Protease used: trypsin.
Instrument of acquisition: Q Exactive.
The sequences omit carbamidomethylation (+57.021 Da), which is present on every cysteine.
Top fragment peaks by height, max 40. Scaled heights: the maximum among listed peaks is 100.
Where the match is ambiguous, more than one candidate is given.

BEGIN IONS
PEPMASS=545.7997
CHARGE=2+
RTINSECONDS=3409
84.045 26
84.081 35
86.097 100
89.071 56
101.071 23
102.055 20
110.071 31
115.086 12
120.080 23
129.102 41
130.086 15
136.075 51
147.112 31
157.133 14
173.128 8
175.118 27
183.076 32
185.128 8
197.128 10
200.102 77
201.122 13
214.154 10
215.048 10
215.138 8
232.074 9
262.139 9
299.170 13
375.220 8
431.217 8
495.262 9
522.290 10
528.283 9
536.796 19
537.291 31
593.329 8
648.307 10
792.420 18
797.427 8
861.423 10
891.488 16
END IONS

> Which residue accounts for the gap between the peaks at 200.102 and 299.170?
The separation is 99.068, consistent with valine (V) at residue mass 99.068.

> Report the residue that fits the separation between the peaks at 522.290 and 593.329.
Gap: 71.039 | Match: alanine (A) | Residue mass: 71.037

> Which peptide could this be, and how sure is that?
AQVAQAFLDK
Chance of being right: 99%

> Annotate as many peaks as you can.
{"immonium Q-NH3": 84.045, "immonium K-NH3": 84.081, "immonium L/I": 86.097, "immonium Q": 101.071, "immonium F": 120.080, "y(1)-H2O+": 129.102, "y(1)-NH3+": 130.086, "y(1)+": 147.112, "b(2)-NH3+": 183.076, "b(2)+": 200.102, "y(2)+": 262.139, "b(3)+": 299.170, "y(3)+": 375.220, "y(4)+": 522.290, "y(5)+": 593.329, "y(7)+": 792.420, "y(8)+": 891.488}

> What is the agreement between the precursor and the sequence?
The theoretical value, m/z 545.7982, yields a relative error of +2.7 ppm.